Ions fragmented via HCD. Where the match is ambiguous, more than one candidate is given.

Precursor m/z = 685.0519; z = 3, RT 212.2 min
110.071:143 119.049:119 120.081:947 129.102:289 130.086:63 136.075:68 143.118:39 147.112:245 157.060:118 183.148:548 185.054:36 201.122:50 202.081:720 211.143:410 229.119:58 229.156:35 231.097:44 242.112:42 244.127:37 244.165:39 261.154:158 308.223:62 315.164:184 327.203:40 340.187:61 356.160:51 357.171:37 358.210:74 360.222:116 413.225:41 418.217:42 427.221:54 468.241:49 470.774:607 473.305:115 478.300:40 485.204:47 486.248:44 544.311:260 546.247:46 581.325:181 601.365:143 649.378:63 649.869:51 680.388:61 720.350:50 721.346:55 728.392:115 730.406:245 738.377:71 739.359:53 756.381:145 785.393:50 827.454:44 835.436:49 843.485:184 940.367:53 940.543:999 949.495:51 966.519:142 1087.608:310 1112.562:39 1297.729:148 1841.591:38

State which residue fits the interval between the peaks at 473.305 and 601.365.
Delta = 128.060; match: glutamine (Q) (residue mass 128.059).

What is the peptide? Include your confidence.
SNLSSGPLPIFPLEQLVNK (90%)

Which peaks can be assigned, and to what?
147.112 → y1
261.154 → y2
360.222 → y3
473.305 → y4
601.365 → y5
730.406 → y6
843.485 → y7
940.543 → y8
470.774 → y8++
1087.608 → y9
544.311 → y9++
649.378 → y11++
202.081 → b2
315.164 → b3
546.247 → b6
756.381 → b8
966.519 → b10
129.102 → y1-H2O
130.086 → y1-NH3
244.127 → y2-NH3
185.054 → b2-NH3
738.377 → b8-H2O
739.359 → b8-NH3
835.436 → b9-H2O
949.495 → b10-NH3
728.392 → a8
183.148 → PL-CO internal
201.122 → LS internal
211.143 → PL internal
242.112 → SGP internal
327.203 → LVN internal
340.187 → PLE internal
358.210 → PIF internal
468.241 → PLEQ internal
581.325 → PLEQL internal
120.081 → imm F